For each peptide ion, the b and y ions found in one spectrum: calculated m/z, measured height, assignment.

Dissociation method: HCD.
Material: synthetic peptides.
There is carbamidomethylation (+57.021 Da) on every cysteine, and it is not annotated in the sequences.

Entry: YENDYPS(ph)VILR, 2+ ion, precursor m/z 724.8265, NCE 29
175.119, 0.24 y1
288.203, 0.25 y2
293.113, 1.00 b2
401.287, 0.27 y3
407.156, 0.20 b3
522.183, 0.64 b4
685.246, 0.19 b5
927.470, 0.23 y7
1042.497, 0.21 y8
1156.540, 0.36 y9

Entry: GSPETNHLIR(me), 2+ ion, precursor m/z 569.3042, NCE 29
145.061, 0.02 b2
189.135, 0.07 y1
302.219, 0.02 y2
384.230, 0.04 y6(2+)
415.303, 0.04 y3
448.751, 0.01 y7(2+)
497.277, 1.00 y8(2+)
540.793, 0.04 y9(2+)
552.362, 0.05 y4
666.405, 0.06 y5
767.452, 0.15 y6
836.390, 0.02 b8
896.495, 0.08 y7
949.474, 0.01 b9
993.548, 0.09 y8

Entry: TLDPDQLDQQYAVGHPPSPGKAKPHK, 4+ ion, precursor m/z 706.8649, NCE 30
147.113, 0.09 y1
215.139, 0.86 b2
284.172, 0.02 y2
330.166, 0.76 b3
381.224, 0.34 y3
431.767, 0.07 y8(2+)
557.642, 0.05 y16(3+)
572.335, 1.00 y11(2+)
580.357, 0.05 y5
640.865, 0.07 y12(2+)
669.375, 0.36 y13(2+)
670.304, 0.12 b6
681.357, 0.07 y19(3+)
718.910, 0.33 y14(2+)
719.052, 0.07 y20(3+)
754.428, 0.55 y15(2+)
783.388, 0.14 b7
832.431, 0.52 y23(3+)
835.960, 0.60 y16(2+)
862.526, 0.09 y8
870.773, 0.16 y24(3+)
899.989, 0.19 y17(2+)
964.018, 0.14 y18(2+)
1021.532, 0.31 y19(2+)
1026.474, 0.05 b9
1046.611, 0.09 y10
1078.074, 0.16 y20(2+)
1143.663, 0.45 y11
1154.532, 0.07 b10
1199.617, 0.05 y22(2+)

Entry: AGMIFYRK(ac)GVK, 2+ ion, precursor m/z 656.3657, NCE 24
147.113, 0.53 y1
246.181, 0.14 y2
260.106, 0.68 b3
303.203, 0.15 y3
373.190, 0.29 b4
470.274, 0.38 y7(2+)
473.308, 0.11 y4
520.259, 0.13 b5
526.816, 0.42 y8(2+)
533.779, 0.19 b9(2+)
592.336, 0.39 y9(2+)
620.847, 0.37 y10(2+)
629.409, 0.23 y5
792.473, 0.52 y6
839.423, 0.13 b7
939.541, 1.00 y7
1009.529, 0.15 b8
1052.625, 0.19 y8
1066.550, 0.25 b9
1165.619, 0.93 b10

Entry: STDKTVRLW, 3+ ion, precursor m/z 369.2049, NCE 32
189.087, 0.11 b2
205.097, 0.10 y1
318.181, 0.05 y2
394.717, 0.06 b7(2+)
401.750, 0.12 y6(2+)
451.259, 0.02 b8(2+)
459.264, 0.07 y7(2+)
474.282, 0.28 y3
509.788, 0.06 y8(2+)
533.257, 0.02 b5
573.351, 0.47 y4
674.398, 1.00 y5
802.493, 0.14 y6
917.520, 0.03 y7

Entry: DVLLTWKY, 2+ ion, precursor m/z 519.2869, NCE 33
182.081, 0.33 y1
215.103, 1.00 b2
310.176, 0.78 y2
328.187, 0.31 b3
496.255, 0.15 y3
597.303, 0.48 y4
710.387, 0.36 y5
823.471, 0.56 y6

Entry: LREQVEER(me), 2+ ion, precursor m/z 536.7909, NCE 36
189.135, 0.74 y1
264.150, 0.01 b4(2+)
270.192, 0.14 b2
318.177, 1.00 y2
399.235, 0.11 b3
447.220, 0.19 y3
480.249, 0.13 y7(2+)
527.294, 0.15 b4
546.288, 0.20 y4
626.362, 0.19 b5
674.347, 0.22 y5
755.405, 0.80 b6
803.389, 0.71 y6
884.447, 0.40 b7

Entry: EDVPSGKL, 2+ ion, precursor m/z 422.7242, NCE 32
132.102, 0.05 y1
245.077, 0.60 b2
251.155, 0.51 y5(2+)
260.197, 0.13 y2
317.218, 0.19 y3
344.145, 0.02 b3
404.250, 0.34 y4
501.303, 1.00 y5
600.372, 0.08 y6
715.398, 0.01 y7